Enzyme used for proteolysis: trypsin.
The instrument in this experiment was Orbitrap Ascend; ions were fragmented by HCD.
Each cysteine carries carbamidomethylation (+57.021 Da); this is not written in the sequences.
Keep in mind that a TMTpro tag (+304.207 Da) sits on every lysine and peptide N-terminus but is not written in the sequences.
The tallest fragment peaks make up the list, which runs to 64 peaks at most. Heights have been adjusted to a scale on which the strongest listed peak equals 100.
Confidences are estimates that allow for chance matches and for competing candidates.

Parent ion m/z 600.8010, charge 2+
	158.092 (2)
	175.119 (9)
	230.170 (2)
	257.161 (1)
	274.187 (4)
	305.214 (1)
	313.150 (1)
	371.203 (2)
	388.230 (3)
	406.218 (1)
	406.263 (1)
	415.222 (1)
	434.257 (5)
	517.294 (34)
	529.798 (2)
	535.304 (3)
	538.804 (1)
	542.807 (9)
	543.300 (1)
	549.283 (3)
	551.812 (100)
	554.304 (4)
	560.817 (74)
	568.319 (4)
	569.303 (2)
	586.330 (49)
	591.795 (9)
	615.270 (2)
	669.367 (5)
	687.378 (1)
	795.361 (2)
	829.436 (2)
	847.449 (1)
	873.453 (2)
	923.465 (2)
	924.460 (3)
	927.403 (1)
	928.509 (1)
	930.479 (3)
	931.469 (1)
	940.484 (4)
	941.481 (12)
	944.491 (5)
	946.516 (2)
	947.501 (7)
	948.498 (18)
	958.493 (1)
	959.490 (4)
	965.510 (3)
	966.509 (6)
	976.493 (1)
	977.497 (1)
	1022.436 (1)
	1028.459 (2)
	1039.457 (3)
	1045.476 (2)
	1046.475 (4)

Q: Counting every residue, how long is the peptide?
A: Length: 7 residues.

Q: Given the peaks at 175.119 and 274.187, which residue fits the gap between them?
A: For a gap of 99.068, the match is valine (V), with residue mass 99.068.

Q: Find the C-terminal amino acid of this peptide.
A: That is arginine (R).

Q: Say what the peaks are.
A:
mz,ion
175.119,y1+ +R
274.187,y2+ +V
388.230,y3+ +N
586.330,y5+ +PT
434.257,b1+ +E
615.270,b2+ +T(+79.97)
158.092,y1-NH3+
257.161,y2-NH3+
371.203,y3-NH3+
568.319,y5-H2O+
569.303,y5-NH3+
669.367,y6-H3PO4+
517.294,b2-H3PO4+
795.361,b4-H2O+
829.436,b5-H3PO4+
928.509,b6-H3PO4+
406.263,a1+
551.812,p-H3PO4++
591.795,p-H2O++
313.150,int(PTN)
305.214,cleaved tag

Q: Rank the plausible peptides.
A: ET(+79.97)PTNVR, secure

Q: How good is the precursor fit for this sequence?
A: The deviation from the calculated m/z of 600.8009 is +0.2 ppm.